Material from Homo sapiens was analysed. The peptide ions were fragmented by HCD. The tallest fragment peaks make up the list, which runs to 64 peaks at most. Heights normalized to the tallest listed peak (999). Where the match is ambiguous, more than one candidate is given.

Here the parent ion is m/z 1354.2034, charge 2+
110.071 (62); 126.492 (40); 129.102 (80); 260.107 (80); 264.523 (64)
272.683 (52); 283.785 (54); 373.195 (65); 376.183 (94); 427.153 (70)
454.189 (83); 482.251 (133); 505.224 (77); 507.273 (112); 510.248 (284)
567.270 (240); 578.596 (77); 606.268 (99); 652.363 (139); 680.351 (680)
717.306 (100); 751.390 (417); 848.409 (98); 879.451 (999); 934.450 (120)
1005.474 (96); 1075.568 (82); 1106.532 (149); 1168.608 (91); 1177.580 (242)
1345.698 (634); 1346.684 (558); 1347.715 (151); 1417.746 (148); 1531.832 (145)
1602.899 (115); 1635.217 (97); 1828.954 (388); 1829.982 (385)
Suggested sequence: MQLHGIAQPVTAVALATASLQTEKDN
How sure: very high, 99%
PTMs: none
Formula: C116H195N33O39S
Monoisotopic mass: 2706.4011 Da
Matched intensity: 70%
Backbone bonds with an ion: 16 of 25
Residues the ladder does not order: M1-Q2, P9-V10, T11-A14, S19-Q21, K24-N26
Assignments:
m/z 110.071: imm. H
m/z 260.107: b2
m/z 373.195: b3
m/z 376.183: y3
m/z 482.251: a4
m/z 505.224: y4
m/z 510.248: b4
m/z 567.270: b5
m/z 606.268: y5
m/z 652.363: a6
m/z 680.351: b6
m/z 717.306: y6-NH3
m/z 751.390: b7
m/z 879.451: b8
m/z 934.450: y8
m/z 1005.474: y9
m/z 1075.568: b10
m/z 1106.532: y10
m/z 1177.580: y11
m/z 1345.698: parent-NH3(2+)
m/z 1417.746: b14
m/z 1828.954: y18